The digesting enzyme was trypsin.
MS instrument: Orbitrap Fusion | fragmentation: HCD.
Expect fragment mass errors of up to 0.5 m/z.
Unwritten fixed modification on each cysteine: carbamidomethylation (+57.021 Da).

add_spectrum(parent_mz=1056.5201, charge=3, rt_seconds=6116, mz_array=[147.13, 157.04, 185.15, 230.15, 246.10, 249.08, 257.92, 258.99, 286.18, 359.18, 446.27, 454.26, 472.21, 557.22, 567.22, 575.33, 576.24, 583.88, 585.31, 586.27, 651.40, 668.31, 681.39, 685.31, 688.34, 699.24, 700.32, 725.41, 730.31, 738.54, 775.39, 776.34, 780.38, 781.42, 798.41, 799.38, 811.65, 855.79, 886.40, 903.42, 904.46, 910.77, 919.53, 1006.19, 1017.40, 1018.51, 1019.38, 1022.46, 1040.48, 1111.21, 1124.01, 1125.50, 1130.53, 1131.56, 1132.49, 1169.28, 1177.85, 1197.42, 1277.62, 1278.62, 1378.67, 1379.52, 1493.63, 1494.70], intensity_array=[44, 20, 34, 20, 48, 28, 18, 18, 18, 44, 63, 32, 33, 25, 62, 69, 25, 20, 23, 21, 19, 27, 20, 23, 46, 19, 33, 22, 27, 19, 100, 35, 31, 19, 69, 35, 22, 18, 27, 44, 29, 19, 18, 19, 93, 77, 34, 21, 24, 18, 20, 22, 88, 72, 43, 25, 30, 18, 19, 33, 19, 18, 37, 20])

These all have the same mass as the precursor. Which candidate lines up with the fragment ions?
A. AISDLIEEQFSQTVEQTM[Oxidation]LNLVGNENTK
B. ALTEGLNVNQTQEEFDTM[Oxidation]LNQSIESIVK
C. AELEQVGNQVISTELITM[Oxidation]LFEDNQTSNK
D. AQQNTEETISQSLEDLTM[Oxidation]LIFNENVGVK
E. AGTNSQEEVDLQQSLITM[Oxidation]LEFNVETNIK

ALTEGLNVNQTQEEFDTM[Oxidation]LNQSIESIVK, choice B. For the b and y ions, the match counts are 4 for A, 20 for B, 1 for C, 7 for D and 3 for E.

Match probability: 0.99
Fragment annotation: 775.39: y7 | 1017.40: y9 | 1130.53: y10 | 1131.56: y10 13C | 798.41: b8 | 575.33: y5 | 446.27: y4 | 567.22: b6-H2O | 246.10: y2 | 688.34: y6 | 147.13: y1 | 903.42: y8 | 359.18: y3 | 1493.63: y13 | 776.34: y7 13C | 799.38: b8 13C | 185.15: b2 | 472.21: b5 | 780.38: b8-H2O | 904.46: y8 13C | 886.40: y8-NH3 or b16-H2O++ | 576.24: y5 13C | 557.22: y5-H2O or a6 | 1040.48: b10 | 585.31: b6 | 1022.46: b10-H2O | 1124.01: b20-H2O++ | 1494.70: y13 13C | 157.04: a2 | 699.24: b7 | 1378.67: y12 | 781.42: b8-H2O 13C | 1277.62: y11 | 286.18: b3 | 1379.52: y12 13C | 1197.42: b21++